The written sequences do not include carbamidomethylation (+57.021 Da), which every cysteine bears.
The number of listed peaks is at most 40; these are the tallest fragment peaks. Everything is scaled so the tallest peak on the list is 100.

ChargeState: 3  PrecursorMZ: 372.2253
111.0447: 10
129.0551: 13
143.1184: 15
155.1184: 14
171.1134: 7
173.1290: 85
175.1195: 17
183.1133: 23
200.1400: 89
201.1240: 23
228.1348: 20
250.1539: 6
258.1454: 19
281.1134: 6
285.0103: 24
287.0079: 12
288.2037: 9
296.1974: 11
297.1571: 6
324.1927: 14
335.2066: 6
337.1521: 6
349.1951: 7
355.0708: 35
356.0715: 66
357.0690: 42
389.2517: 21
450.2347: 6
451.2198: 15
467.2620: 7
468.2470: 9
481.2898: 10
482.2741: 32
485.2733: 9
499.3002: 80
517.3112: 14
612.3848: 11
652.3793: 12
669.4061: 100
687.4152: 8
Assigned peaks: 175.1195 [y1 +R]; 288.2037 [y2 +L]; 389.2517 [y3 +T]; 517.3112 [y4 +Q]; 687.4152 [y6 +GL]; 228.1348 [b2 +NL]; 485.2733 [b5 +SLG]; 499.3002 [y4-18]; 250.1539 [y4-18^2+]; 612.3848 [y5-18]; 669.4061 [y6-18]; 335.2066 [y6-18^2+]; 297.1571 [b3-18]; 467.2620 [b5-18]; 468.2470 [b5-17]; 200.1400 [a2]; 143.1184 [internal LG-28]; 171.1134 [internal LG]; 173.1290 [internal LS-28]; 183.1133 [internal LS-18]; 201.1240 [internal LS]; 258.1454 [internal SLG]
Top candidate: NLSLGLQTLR
Confidence in the match: 99%
Modified residues: none
Formula: C48H87N15O15
Precursor error: +3.1 ppm
Cleavages seen: 7 of 9
Source protein: Nuclear receptor-interacting protein 3 (NRIP3, Q9NQ35)
Location: 193-202
Organism: Homo sapiens
Neutral mass: 1113.654 Da

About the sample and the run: Taxonomy: Homo sapiens. For digestion, trypsin was used. Ions fragmented via HCD.